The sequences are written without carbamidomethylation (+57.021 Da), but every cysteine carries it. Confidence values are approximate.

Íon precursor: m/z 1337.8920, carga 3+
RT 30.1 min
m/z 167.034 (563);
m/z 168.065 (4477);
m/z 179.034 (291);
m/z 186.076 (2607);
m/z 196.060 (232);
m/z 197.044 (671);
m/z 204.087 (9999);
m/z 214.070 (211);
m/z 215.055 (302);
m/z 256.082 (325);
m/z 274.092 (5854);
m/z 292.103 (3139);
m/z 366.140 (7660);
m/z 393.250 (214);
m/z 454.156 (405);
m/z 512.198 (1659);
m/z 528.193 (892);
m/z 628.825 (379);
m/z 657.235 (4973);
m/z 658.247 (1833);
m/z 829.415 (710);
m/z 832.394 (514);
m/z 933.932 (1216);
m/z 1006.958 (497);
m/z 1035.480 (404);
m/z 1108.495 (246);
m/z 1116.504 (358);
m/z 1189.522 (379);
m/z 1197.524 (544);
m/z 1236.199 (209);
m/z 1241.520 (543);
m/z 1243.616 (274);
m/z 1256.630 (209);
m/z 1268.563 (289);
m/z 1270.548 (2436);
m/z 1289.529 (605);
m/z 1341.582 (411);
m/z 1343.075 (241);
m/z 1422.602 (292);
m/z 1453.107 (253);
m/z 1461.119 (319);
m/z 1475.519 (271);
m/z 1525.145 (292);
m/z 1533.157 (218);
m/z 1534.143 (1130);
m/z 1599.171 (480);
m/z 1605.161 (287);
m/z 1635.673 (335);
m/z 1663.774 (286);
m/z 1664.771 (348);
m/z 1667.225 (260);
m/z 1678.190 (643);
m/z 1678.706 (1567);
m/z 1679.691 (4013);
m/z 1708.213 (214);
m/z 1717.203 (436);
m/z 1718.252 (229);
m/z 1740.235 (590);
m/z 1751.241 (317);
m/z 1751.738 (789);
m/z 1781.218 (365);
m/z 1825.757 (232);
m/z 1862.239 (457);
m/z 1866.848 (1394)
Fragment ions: no ion series assigned
Proposed peptides: none found
Precursor neutral mass: 4010.654 Da

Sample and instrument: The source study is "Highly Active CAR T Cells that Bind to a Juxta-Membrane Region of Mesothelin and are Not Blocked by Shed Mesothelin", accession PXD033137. The material is from Homo sapiens. Experimental condition: extract: anti-MSLN affinity-purified shed MSLN, trypsin digest; fraction: fraction 4. The enzyme used for digestion was trypsin. The measurements were made on Orbitrap Fusion.